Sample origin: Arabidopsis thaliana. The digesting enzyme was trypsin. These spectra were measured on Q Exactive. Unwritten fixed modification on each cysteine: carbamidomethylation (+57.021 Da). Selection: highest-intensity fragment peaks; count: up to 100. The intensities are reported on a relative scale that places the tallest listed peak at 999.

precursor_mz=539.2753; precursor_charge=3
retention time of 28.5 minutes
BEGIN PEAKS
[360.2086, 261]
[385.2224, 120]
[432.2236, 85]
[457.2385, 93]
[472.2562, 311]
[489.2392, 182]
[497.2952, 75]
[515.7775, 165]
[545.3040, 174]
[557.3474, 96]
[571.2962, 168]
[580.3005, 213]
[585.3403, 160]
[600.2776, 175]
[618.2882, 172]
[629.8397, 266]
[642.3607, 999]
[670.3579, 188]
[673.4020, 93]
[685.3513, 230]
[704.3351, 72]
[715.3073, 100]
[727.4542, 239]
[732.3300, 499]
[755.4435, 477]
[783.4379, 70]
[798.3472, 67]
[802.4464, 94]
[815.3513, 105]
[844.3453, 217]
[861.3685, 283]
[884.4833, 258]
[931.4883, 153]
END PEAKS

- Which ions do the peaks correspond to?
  {"y4": 489.2392, "y5": 618.2882, "y6": 732.3300, "y7": 861.3685, "b3": 385.2224, "b4": 472.2562, "b5": 585.3403, "b6": 642.3607, "b7": 755.4435, "b8": 884.4833, "y5-H2O": 600.2776, "y6-NH3": 715.3073, "y7-NH3": 844.3453, "a5": 557.3474, "a7": 727.4542}

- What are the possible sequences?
  RLDSIGLENT[Formyl]EANR
Confidence in the match: 0.90